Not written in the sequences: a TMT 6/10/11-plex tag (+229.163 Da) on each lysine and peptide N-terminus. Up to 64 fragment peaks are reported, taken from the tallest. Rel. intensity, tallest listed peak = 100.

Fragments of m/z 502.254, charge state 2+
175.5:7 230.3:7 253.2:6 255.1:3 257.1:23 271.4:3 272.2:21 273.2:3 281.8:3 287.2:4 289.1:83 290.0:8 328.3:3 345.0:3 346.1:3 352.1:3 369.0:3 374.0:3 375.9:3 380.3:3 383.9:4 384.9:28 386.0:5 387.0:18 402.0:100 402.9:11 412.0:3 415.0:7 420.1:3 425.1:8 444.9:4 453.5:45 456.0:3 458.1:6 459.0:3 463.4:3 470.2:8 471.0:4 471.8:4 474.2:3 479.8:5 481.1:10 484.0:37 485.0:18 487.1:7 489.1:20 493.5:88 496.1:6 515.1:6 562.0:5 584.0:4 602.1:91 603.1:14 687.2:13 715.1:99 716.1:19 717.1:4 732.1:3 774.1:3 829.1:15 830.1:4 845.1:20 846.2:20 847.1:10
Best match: GDSPENR
Match confidence: 90%
Molecular formula: C37[13C]4H67N12[15N]O16; Monoisotopic mass: 1002.4933 Da; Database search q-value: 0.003; Protein match: Protein transport protein Sec16A (SEC16A, O15027); Protein positions: 340-346; Organism: Homo sapiens; Residues whose order the peaks leave open: G1-D2, P4-E5
Annotated peaks:
175.5 7 none
230.3 7 none
253.2 6 none
255.1 3 none
257.1 23 none
271.4 3 none
272.2 21 none
273.2 3 none
281.8 3 none
287.2 4 none
289.1 83 y2
290.0 8 none
328.3 3 none
345.0 3 none
346.1 3 none
352.1 3 none
369.0 3 none
374.0 3 a2
375.9 3 none
380.3 3 none
383.9 4 none
384.9 28 none
386.0 5 none
387.0 18 none
402.0 100 b2
402.9 11 b2 isotope
412.0 3 none
415.0 7 none
420.1 3 none
425.1 8 none
444.9 4 none
453.5 45 none
456.0 3 none
458.1 6 none
459.0 3 none
463.4 3 none
470.2 8 none
471.0 4 none
471.8 4 none
474.2 3 none
479.8 5 none
481.1 10 none
484.0 37 none
485.0 18 none
487.1 7 none
489.1 20 b3
493.5 88 parent-H2O++
496.1 6 none
515.1 6 y4
562.0 5 none
584.0 4 none
602.1 91 y5
603.1 14 y5 isotope
687.2 13 a5
715.1 99 b5
716.1 19 b5 isotope
717.1 4 none
732.1 3 none
774.1 3 none
829.1 15 b6
830.1 4 b6 isotope
845.1 20 none
846.2 20 none
847.1 10 none

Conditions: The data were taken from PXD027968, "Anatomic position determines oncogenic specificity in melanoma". The specimen is from Homo sapiens. Conditions of this sample: strain: WM3918; material: melanoma cells; genotype: CRKL overexpression; extract: anti-V5 immunoprecipitation; multiplexed groups: V5-tagged CRKL bait (6 replicates) and untagged CRKL control (5 replicates). The protease here was trypsin. Instrument: Orbitrap Fusion Lumos, CID. Fragment tolerance: 0.5 m/z.